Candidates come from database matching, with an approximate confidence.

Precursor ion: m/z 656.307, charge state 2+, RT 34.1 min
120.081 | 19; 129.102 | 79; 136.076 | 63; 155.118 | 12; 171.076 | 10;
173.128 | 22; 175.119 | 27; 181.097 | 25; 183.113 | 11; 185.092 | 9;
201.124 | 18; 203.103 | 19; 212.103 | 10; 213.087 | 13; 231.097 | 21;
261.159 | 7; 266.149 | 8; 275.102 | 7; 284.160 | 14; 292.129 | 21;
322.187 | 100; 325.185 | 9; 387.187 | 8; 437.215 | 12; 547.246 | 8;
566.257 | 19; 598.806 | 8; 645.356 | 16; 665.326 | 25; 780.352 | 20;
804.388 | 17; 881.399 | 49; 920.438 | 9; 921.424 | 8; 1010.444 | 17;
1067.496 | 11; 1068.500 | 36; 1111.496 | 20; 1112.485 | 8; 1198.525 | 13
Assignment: LSTETDVEDFR (confidence 0.99)
PTMs: none | Chemical formula: C55H86N14O23 | Theoretical neutral mass: 1310.5990 Da | Intensity explained: 54% | Cleavages seen: 10 of 10 | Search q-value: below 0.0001 | Source protein: Choline dehydrogenase, mitochondrial (Chdh, Q8BJ64) | Protein positions: 455-465 | Measured neutral mass: 1310.599 Da | Specificity: one end was not made by the enzyme | Order not shown by the fragments: none
Ion assignments: F immonium at 120.081; a2 at 173.128; y1 at 175.119; b2-H2O at 183.113; b2 at 201.124; int TE-CO at 203.103; int TE-H2O at 213.087; int TE at 231.097; b3-H2O at 284.160; y2 at 322.187; y3 at 437.215; y9-H2O^2 at 547.246; y4 at 566.257; y5 at 665.326; y6 at 780.352; y7 at 881.399; y8 at 1010.444; y9 at 1111.496; y10 at 1198.525

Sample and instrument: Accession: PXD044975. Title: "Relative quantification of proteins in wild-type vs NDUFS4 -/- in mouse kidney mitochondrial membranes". The sample derives from Mus musculus. Experimental condition: material: kidney mitochondrial membranes; genotype: Ndufs4 knockout (-/-); health: Leigh syndrome model; time: age 4-5 weeks. Cleavage enzyme: trypsin. Fragmentation was carried out by HCD, with Q Exactive HF as the instrument.